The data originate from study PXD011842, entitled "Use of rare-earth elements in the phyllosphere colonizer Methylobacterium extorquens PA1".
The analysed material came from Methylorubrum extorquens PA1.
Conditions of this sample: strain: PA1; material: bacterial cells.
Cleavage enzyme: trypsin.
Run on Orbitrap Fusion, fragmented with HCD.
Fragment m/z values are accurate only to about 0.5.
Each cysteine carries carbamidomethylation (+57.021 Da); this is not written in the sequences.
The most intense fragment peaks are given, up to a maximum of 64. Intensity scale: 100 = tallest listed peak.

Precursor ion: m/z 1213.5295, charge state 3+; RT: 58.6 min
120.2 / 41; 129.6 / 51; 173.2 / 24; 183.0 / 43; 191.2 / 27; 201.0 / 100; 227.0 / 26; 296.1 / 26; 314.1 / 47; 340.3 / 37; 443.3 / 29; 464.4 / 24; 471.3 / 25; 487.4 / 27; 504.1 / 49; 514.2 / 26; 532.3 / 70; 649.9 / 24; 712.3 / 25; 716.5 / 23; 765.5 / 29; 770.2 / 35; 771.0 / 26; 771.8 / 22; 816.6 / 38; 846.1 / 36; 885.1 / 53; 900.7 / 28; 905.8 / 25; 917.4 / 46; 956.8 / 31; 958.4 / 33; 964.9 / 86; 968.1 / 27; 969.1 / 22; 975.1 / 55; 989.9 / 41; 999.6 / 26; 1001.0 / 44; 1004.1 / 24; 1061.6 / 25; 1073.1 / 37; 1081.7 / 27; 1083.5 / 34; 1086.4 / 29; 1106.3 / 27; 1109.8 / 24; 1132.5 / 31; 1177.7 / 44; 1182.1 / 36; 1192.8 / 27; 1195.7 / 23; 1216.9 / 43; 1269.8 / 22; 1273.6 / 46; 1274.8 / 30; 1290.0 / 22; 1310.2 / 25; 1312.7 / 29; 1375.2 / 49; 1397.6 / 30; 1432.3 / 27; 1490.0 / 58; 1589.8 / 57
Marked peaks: 917.4 (y10); 1081.7 (y23 2+); 1132.5 (y24 2+ +T); 1216.9 (y26 2+ +AV); 1310.2 (y28 2+ +AD); 1432.3 (y30 2+ +DE); 1490.0 (y31 2+ +D); 201.0 (b2 +EA); 314.1 (b3 +L); 183.0 (b2-H2O); 296.1 (b3-H2O); 173.2 (a2); 443.3 (b4-H2O or y5-H2O); 514.2 (b5-H2O or y6-H2O); 532.3 (y6 or b5); 1589.8 (y33 2+ or b32 2+); 120.2 (imm F)
Best candidate: EALFAEDDEADAVTGGAATDEKPSESN[Deamidated]NEAAADKAAG
Estimated confidence: likely, 70%
Also possible: EALFAEDDEADAVTGGAATDEKPSESNN[Deamidated]EAAADKAAG - long shot, 5%
The peaks do not settle the modification site.
Precursor neutral mass: 3637.567 Da